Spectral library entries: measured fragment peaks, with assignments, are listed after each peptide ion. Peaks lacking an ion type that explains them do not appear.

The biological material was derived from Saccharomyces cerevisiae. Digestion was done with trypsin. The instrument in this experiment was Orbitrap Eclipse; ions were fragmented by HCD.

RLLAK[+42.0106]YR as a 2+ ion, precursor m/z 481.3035
<pre>
112.0872=0.06 (R-NH3 immonium)
126.0916=0.26 (K(ac)-NH3 immonium)
136.0760=0.23 (Y immonium)
143.1182=0.02 (K(ac) immonium)
157.1089=0.11 (y1-H2O)
158.0928=0.10 (y1-NH3)
175.1196=0.29 (y1)
242.1508=0.03 (AK[+42.0106] internal)
253.1668=0.05 (b2-NH3)
270.1933=0.02 (b2)
312.7148=0.03 (b5++)
321.1569=0.16 (y2-NH3)
338.1834=0.02 (y2)
355.2357=0.03 (LAK[+42.0106] internal)
355.2831=0.02 (a3)
383.2780=0.05 (b3)
426.3202=0.03 (a4)
437.2888=0.02 (b4-NH3)
454.3150=0.13 (b4)
472.2948=0.03 (precursor-H2O++)
472.7889=1.00 (precursor-NH3++)
491.2622=0.05 (y3-NH3)
508.2894=0.03 (y3)
579.3269=0.12 (y4)
596.4261=0.10 (a5)
607.3947=0.06 (b5-NH3)
624.4208=0.25 (b5)
692.4104=0.34 (y5)
759.4894=0.19 (a6)
770.4553=0.03 (b6-NH3)
787.4841=0.13 (b6)
805.4954=0.37 (y6)
</pre>
Match probability: 99%

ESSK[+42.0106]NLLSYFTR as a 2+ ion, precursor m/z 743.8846
<pre>
136.0757=0.06 (Y immonium)
143.1177=0.04 (K(ac) immonium)
175.1191=0.16 (y1)
189.0871=0.06 (a2)
199.0716=0.06 (b2-H2O)
217.0823=0.04 (b2)
240.1346=0.10 (SK[+42.0106]-H2O internal)
258.1454=0.10 (SK[+42.0106] internal)
276.1672=0.11 (y2)
285.1566=0.12 (K[+42.0106]N internal)
341.2194=0.04 (NLL internal)
372.1879=0.10 (SK[+42.0106]N internal)
423.2358=0.20 (y3)
456.2093=0.10 (b4-H2O)
485.2722=0.04 (SK[+42.0106]NL internal)
570.2531=0.16 (b5-H2O)
571.2397=0.07 (b5-NH3)
586.2994=0.22 (y4)
588.2626=0.03 (b5)
655.3219=0.04 (y5-H2O)
673.3314=0.87 (y5)
683.3370=0.24 (b6-H2O)
701.3455=0.04 (b6)
786.4153=1.00 (y6)
899.4996=0.44 (y7)
996.5182=0.10 (y8-NH3)
1013.5432=0.79 (y8)
1183.6477=0.10 (y9)
1270.6827=0.10 (y10)
</pre>
Match probability: 99%

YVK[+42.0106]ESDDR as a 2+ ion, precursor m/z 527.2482
<pre>
126.0915=0.30 (K(ac)-NH3 immonium)
136.0760=0.59 (Y immonium)
143.1182=0.02 (K(ac) immonium)
158.0927=0.02 (y1-NH3)
175.1196=0.26 (y1)
235.1450=0.67 (a2)
263.1400=0.08 (b2)
270.1818=0.05 (VK[+42.0106] internal)
272.1613=0.03 (K[+42.0106]E-CO internal)
282.1461=0.03 (K[+42.0106]E-H2O internal)
290.1473=0.29 (y2)
300.1568=0.06 (K[+42.0106]E internal)
396.1816=0.14 (y6++)
405.1742=0.02 (y3)
433.2459=0.07 (b3)
445.7157=0.07 (y7++)
492.2067=0.23 (y4)
603.2383=0.08 (y5-H2O)
621.2493=0.43 (y5)
774.3336=0.03 (y6-NH3)
791.3548=1.00 (y6)
890.4241=0.16 (y7)
</pre>
Match probability: 99%